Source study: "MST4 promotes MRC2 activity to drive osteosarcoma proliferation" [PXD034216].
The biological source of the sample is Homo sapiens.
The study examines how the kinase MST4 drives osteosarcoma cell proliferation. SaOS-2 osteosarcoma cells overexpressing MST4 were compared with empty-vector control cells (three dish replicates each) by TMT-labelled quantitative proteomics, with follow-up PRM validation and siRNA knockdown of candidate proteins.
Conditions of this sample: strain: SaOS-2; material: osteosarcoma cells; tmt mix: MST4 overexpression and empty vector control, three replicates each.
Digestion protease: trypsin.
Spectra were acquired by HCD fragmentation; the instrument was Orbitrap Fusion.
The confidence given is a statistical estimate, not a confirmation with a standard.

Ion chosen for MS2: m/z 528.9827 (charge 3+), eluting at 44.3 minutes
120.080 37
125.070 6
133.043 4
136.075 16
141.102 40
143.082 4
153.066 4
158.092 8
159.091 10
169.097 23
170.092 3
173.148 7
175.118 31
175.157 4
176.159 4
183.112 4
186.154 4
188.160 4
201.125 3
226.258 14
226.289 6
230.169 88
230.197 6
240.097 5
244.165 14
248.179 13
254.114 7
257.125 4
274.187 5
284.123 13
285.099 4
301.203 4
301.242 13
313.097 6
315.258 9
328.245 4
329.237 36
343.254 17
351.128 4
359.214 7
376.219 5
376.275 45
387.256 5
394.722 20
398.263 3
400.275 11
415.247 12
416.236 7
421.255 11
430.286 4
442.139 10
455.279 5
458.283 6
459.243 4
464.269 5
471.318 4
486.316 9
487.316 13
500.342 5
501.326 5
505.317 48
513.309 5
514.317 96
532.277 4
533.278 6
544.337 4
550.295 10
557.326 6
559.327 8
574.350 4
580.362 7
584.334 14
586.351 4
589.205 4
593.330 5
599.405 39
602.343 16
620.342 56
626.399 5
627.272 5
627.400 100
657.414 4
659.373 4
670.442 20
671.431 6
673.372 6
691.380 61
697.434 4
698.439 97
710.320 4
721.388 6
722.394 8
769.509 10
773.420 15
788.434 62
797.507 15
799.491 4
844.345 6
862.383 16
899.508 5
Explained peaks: b4 = 627.400; b5 = 698.439; b3 = 514.317; tag ion = 230.169; y5 = 788.434; y4 = 691.380; y3 = 620.342; y2 = 505.317; y1 = 376.275; int(PA-CO) = 141.102; a4 = 599.405; int(PA) = 169.097; a5 = 670.442; y5^2 = 394.722; b1 = 343.254; b6 = 797.507; y9-H2O^2 = 584.334; int(PAD) = 284.123; b2 = 400.275; a6 = 769.509; a1 = 315.258; y4-H2O = 673.372; y9^2 = 593.330
Interpretation: [TMT6plex]-LGNLAVPADEK[TMT6plex]
Reliability: firm, 99%
Formula: C65[13C]8H123N15[15N]2O21; Calculated monoisotopic mass: 1583.9289 Da; Share of listed intensity explained: 60%; Species: Homo sapiens; Observed mass: 1583.926 Da